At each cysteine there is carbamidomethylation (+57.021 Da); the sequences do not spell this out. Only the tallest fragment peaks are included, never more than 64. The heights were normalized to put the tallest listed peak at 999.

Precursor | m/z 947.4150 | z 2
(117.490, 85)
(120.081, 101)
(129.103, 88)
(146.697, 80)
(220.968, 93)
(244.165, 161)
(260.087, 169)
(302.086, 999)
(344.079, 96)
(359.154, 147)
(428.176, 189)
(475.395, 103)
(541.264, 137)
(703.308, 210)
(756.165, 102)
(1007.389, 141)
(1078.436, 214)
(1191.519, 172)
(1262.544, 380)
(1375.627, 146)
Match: [+43.0058]-DTVCIALADETCEEPK, strong, 85% or none of these, very weak, 15%
Modifications: carbamylation on the N-terminus; Formula: C76H124N20O32S2; Calculated monoisotopic mass: 1892.8132 Da; Share of listed intensity explained: 48%; Cleavages seen: 8 of 15; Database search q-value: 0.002; Order not fixed by the main ion series: D1-T2, D9-E14, P15-K16
Marked peaks:
mz,ion
129.103,y(1)-H2O
244.165,y(2)
260.087,b(2)
359.154,b(3)
703.308,b(6)
1007.389,y(8)
1078.436,y(9)
1191.519,y(10)
1262.544,y(11)
1375.627,y(12)

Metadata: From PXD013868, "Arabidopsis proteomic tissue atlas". The sample derives from Arabidopsis thaliana. Sample conditions: strain: Columbia-0; genotype: wild type. Enzymatic digestion was performed using trypsin. MS instrument: Q Exactive HF | fragmentation: HCD.